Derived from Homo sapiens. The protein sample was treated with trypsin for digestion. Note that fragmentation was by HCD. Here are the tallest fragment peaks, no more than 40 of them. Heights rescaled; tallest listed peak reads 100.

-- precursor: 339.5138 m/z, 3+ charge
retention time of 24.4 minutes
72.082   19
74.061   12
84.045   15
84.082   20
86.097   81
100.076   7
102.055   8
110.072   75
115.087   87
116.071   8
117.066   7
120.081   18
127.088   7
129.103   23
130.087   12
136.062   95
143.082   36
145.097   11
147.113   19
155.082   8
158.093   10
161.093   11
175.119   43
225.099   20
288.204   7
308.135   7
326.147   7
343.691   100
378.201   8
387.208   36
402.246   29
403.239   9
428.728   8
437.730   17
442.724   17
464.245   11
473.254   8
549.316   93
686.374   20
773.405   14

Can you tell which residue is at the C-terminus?
Arginine (R).

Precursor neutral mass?
The expression (m/z − 1.00728) × 3 evaluates to 1015.520 Da.

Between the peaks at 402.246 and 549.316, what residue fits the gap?
That is a gap of 147.070, so it matches phenylalanine (F) (residue mass 147.068).

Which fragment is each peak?
T immonium = 74.061; L/I immonium = 86.097; H immonium = 110.072; a2 = 115.087; F immonium = 120.081; b2 = 143.082; y1-NH3 = 158.093; y1 = 175.119; internal SH = 225.099; y2 = 288.204; internal TSH-H2O = 308.135; internal TSH = 326.147; y5 2+ = 343.691; y6-H2O 2+ = 378.201; y6 2+ = 387.208; y3 = 402.246; y7-H2O 2+ = 428.728; y7 2+ = 437.730; y8-H2O 2+ = 464.245; y8 2+ = 473.254; y4 = 549.316; y5 = 686.374; y6 = 773.405

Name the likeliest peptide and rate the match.
AATSHFNIR - almost certain